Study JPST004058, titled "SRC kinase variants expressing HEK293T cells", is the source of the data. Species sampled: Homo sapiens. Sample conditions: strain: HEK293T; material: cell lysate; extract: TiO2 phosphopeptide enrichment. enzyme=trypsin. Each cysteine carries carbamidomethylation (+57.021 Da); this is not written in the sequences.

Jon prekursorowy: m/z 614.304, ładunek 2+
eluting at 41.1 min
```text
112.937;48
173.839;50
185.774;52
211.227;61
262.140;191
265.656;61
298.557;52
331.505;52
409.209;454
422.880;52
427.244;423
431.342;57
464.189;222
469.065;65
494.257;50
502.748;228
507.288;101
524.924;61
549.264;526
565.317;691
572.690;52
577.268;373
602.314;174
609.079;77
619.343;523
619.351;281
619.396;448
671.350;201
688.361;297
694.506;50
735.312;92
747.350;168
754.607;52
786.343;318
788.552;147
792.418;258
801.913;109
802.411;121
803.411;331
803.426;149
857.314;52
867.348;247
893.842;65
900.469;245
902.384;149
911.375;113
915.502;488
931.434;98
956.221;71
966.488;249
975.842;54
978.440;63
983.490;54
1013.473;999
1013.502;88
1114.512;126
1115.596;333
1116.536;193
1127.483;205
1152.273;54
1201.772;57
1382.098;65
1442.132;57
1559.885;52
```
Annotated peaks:
262.140 → y2 +DK
409.209 → y3 +F
619.343 → y5 +PI
786.343 → y6 +S(ph)
1013.473 → y8 +LN
1114.512 → y9 +T
602.314 → y5-NH3
688.361 → y6-H3PO4
802.411 → y7-H3PO4
915.502 → y8-H3PO4
565.317 → precursor-H3PO4++
Best match: LTLNS(ph)PIFDK
How sure: firm
Matched intensity: 37%
Protein: Cyclin-dependent kinase 16 (CDK16, Q00536)
Protein's organism: Homo sapiens
Observed mass: 1226.593 Da